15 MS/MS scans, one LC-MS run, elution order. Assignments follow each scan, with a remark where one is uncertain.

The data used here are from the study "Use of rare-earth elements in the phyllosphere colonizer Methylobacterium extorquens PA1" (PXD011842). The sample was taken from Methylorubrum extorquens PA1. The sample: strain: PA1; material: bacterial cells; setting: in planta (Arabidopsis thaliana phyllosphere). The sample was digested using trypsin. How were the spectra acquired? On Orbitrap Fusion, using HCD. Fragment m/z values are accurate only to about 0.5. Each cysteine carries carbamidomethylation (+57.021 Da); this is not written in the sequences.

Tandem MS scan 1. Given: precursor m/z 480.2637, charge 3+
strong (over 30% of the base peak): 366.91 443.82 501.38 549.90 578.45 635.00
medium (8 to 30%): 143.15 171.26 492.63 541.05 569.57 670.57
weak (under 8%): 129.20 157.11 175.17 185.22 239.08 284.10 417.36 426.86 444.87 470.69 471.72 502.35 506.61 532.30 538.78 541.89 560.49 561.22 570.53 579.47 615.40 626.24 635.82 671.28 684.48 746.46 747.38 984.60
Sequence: VALGPN(deam)GQQRLER (95%)
Assignments: 143.15 -> a2 | 157.11 -> y1-18 | 171.26 -> b2 | 175.17 -> y1 | 284.10 -> b3 | 366.91 -> y9(3+) | 417.36 -> y3 | 443.82 -> y7(2+) | 492.63 -> y8-18(2+) | 501.38 -> y8(2+) | 541.05 -> y9-18(2+) | 549.90 -> y9(2+) | 569.57 -> y10-18(2+) | 578.45 -> y10(2+) | 635.00 -> y11(2+) | 670.57 -> y12(2+) | 684.48 -> y5-17 | 984.60 -> y8-17

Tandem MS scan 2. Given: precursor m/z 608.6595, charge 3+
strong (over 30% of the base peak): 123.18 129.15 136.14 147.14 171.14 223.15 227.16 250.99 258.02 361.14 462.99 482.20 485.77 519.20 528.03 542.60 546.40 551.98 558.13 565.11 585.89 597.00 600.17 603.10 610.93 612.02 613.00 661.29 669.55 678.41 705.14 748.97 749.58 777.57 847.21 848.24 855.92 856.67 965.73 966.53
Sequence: IGTGSAN(deam)GLNDKLNAHLK (60%); other (40%)
Assignments: 129.15 -> y1-18 | 147.14 -> y1 | 171.14 -> b2 | 612.02 -> y11(2+) | 669.55 -> y12(2+) | 705.14 -> y13(2+) | 855.92 -> y17(2+)

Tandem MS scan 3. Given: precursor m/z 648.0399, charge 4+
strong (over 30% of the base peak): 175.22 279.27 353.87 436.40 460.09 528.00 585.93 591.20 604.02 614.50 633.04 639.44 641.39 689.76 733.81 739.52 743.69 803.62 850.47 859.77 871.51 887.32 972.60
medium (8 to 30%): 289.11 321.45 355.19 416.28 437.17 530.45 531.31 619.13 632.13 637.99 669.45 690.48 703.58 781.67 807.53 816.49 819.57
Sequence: KPEACTECGAFDHLTPCGPGVER selected as M+1 (90%)
Assignments: 175.22 -> y1 | 279.27 -> y5(2+) | 355.19 -> b3 | 436.40 -> y8(2+) | 460.09 -> y4 | 614.50 -> y6 | 669.45 -> y12(2+) or b6-18 | 816.49 -> b7 | 859.77 -> b15(2+) | 871.51 -> y8 | 887.32 -> y16(2+) | 972.60 -> y9

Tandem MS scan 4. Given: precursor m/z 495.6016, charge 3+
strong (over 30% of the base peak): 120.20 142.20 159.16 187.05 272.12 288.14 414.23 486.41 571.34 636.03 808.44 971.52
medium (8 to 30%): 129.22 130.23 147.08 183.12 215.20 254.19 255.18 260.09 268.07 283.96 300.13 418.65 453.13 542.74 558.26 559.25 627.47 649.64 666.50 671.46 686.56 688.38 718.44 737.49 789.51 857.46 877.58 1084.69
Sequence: ITWLYAAHN(deam)PAVK (95%)
Assignments: 129.22 -> y1-18 | 147.08 -> y1 | 159.16 -> W immonium | 187.05 -> a2 | 215.20 -> b2 | 300.13 -> y3-17 | 414.23 -> y4 | 486.41 -> y9(2+) | 542.74 -> y10(2+) | 636.03 -> y11(2+) | 666.50 -> y6 | 686.56 -> y12(2+) | 737.49 -> y7 | 808.44 -> y8 | 971.52 -> y9 | 1084.69 -> y10

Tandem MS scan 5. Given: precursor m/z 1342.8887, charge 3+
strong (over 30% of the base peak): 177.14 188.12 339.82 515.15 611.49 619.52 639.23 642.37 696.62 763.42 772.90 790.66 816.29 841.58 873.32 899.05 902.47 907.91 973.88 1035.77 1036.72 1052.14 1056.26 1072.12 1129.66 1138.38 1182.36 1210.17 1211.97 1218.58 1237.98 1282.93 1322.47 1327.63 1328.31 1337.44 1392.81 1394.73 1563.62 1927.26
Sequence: no peptide assigned

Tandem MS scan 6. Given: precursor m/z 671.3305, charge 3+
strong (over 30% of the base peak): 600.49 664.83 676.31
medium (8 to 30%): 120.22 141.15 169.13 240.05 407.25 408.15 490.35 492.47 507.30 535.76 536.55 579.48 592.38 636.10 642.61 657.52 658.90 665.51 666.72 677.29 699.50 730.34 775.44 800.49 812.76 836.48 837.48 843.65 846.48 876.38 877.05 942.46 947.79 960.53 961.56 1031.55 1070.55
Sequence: (carb)-SISHDFLVSFEDGKPYK (70%); other (30%)
Assignments: 120.22 -> F immonium | 407.25 -> y3 | 492.47 -> y8(2+) | 535.76 -> y9(2+) | 592.38 -> y5 | 665.51 -> precursor-18(3+) | 730.34 -> b6 | 836.48 -> y7 | 942.46 -> b8 | 1070.55 -> y9

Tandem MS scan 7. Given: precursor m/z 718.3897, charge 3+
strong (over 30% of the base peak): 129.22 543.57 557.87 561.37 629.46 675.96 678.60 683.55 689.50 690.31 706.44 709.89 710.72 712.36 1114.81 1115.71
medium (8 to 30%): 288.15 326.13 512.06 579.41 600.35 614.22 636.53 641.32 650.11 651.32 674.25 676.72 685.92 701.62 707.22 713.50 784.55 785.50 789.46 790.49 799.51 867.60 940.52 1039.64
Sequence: KGGN(deam)GANAIVGVPEVIDTATLR (70%); KGGNGAN(deam)AIVGVPEVIDTATLR (15%)
Assignments, assuming the first: 288.15 -> y2 | 557.87 -> y10(2+) | 561.37 -> y5 | 600.35 -> b7 | 674.25 -> b15-18(2+) or b15-17(2+) | 712.36 -> precursor-18(3+) | 784.55 -> b9 | 789.46 -> y7 | 940.52 -> b11 | 1039.64 -> b12 | 1114.81 -> y10 | 1115.71 -> y10+i

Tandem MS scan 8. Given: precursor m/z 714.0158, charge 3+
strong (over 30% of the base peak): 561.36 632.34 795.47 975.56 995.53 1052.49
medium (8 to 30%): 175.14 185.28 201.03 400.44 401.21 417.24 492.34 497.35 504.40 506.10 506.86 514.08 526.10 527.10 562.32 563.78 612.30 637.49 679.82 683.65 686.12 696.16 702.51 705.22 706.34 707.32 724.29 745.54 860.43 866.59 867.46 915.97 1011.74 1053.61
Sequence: RAFFDSAAEGLDDLAGSIER (99%)
Assignments: 175.14 -> y1 | 417.24 -> y3 | 504.40 -> y4 | 527.10 -> b10(2+) | 561.36 -> y5 | 562.32 -> y5+i | 632.34 -> y6 | 637.49 -> b5 | 707.32 -> b6-17 | 724.29 -> b6 | 745.54 -> y7 | 795.47 -> b7 | 860.43 -> y8 | 866.59 -> b8 | 975.56 -> y9 | 995.53 -> b9 | 1052.49 -> b10 | 1053.61 -> b10+i

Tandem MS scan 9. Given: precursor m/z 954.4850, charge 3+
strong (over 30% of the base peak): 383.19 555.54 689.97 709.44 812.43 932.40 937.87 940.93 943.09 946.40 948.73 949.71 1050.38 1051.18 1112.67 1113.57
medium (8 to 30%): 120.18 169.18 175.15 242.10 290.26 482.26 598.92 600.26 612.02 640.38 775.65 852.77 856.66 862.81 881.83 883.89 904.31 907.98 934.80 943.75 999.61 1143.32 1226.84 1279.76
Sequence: (carb)-VFTDAGEHVPVTVLQIDQCQVVAHR (35%); other (65%)
Assignments: 120.18 -> F immonium | 175.15 -> y1 | 242.10 -> y4(2+) | 290.26 -> b2 | 383.19 -> y3 | 482.26 -> y4 | 709.44 -> y6 | 883.89 -> y15(2+) | 932.40 -> y16(2+) | 948.73 -> precursor-18(3+) | 999.61 -> b9 | 1050.38 -> y18(2+) | 1112.67 -> y9 | 1143.32 -> y20(2+)

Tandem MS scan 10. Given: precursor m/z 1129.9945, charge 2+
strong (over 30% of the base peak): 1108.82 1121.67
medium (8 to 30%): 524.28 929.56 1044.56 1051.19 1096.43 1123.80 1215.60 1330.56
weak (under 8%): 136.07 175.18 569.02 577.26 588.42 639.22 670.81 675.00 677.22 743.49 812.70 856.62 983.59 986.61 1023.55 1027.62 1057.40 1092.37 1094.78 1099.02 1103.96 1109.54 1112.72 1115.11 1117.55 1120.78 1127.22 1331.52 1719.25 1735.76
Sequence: (carb)-DTVRDIADDVGGYAEDAYDR (35%); other (65%)
Assignments: 136.07 -> Y immonium | 175.18 -> y1 | 524.28 -> y4 | 639.22 -> y5 | 743.49 -> b6 | 929.56 -> b8 | 1027.62 -> b9-17 | 1044.56 -> b9 | 1051.19 -> y19(2+) | 1215.60 -> y11 | 1330.56 -> y12 | 1331.52 -> y12+i | 1735.76 -> b16

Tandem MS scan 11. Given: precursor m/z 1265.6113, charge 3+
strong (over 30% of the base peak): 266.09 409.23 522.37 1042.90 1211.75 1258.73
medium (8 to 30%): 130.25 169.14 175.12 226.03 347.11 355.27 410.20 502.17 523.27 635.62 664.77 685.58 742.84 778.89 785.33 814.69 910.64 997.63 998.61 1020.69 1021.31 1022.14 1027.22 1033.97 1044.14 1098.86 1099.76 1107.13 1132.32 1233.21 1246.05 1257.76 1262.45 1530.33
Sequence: QAGAATLSLPSNESYAAM(ox)QTGACDAVLTSSTSLISFR selected as M+2 (90%)
Assignments: 175.12 -> y1 | 409.23 -> y3 | 410.20 -> y3+i | 522.37 -> y4 | 523.27 -> y4+i | 635.62 -> y5 | 910.64 -> y8 or b10 | 997.63 -> y9 or b11 | 998.61 -> y19-18(2+) | 1033.97 -> b21(2+) | 1211.75 -> y11 | 1233.21 -> b25-18(2+) | 1258.73 -> precursor-18(3+)

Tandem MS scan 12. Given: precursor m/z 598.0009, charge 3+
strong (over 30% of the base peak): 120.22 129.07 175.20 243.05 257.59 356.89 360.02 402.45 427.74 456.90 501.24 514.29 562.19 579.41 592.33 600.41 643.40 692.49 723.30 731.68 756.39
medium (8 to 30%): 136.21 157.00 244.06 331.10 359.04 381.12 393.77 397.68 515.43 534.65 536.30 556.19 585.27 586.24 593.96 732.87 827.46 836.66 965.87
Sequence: (carb)-GLDLHIPAGQFVAVVGR (35%); other (65%)
Assignments: 120.22 -> F immonium | 175.20 -> y1 | 331.10 -> y3 | 501.24 -> y5 | 579.41 -> b5 | 592.33 -> precursor-18(3+) | 600.41 -> y6 | 692.49 -> b6 | 731.68 -> b14(2+)

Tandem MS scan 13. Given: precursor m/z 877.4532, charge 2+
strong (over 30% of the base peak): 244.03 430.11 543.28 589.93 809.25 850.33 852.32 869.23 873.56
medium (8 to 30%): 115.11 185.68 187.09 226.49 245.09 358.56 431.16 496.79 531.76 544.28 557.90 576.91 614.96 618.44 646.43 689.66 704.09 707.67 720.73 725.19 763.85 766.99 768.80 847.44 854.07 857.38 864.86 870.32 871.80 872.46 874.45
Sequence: (carb)-AEGEILLDGQNVLDPK (40%); other (60%)
Assignments: 115.11 -> b1 | 244.03 -> y2 or b2 | 430.11 -> b4 | 431.16 -> b4+i | 543.28 -> b5 | 544.28 -> b5+i | 869.23 -> precursor-17(2+)

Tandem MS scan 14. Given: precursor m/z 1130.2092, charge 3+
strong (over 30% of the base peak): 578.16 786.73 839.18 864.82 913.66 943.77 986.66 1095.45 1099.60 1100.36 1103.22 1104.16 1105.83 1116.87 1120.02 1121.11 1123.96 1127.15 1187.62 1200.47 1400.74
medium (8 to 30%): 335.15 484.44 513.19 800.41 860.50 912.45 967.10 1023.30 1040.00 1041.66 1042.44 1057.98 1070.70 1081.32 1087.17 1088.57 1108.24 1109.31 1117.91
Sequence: TGVNSLMGVAPTAQDFVTQAVISDMFEDQTSK selected as M+1 (40%); other (60%)
Assignments: 335.15 -> y3 | 578.16 -> y5 | 912.45 -> b10-18 | 1095.45 -> y19(2+) | 1100.36 -> y9 | 1123.96 -> precursor-18(3+) | 1187.62 -> y10

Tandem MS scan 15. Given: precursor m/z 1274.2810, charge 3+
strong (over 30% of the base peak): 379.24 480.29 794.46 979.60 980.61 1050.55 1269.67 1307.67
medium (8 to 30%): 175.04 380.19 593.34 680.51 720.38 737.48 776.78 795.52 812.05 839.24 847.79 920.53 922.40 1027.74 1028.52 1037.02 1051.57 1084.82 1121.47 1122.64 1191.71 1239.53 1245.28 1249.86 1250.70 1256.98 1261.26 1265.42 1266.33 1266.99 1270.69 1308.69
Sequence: N(deam)TYANHAFENFEIAAYESLLTIGEAAGQGGSLTGFR (60%); NTYANHAFENFEIAAYESLLTIGEAAGQGGSLTGFR selected as M+1 (25%); NTYAN(deam)HAFENFEIAAYESLLTIGEAAGQGGSLTGFR (5%)
Assignments, assuming the first: 175.04 -> y1 | 379.24 -> y3 | 480.29 -> y4 | 593.34 -> y5 | 680.51 -> y6 | 720.38 -> y7-17 or b12(2+) | 737.48 -> y7 | 776.78 -> b13(2+) | 794.46 -> y8 | 795.52 -> y8+i | 847.79 -> b15(2+) | 920.53 -> b8 or b16-18(2+) | 922.40 -> y9 | 979.60 -> y10 | 980.61 -> y10+i | 1050.55 -> y11 | 1051.57 -> y11+i | 1121.47 -> y12 | 1122.64 -> y12+i | 1191.71 -> y24(2+) | 1250.70 -> y13 | 1307.67 -> y14 | 1308.69 -> y14+i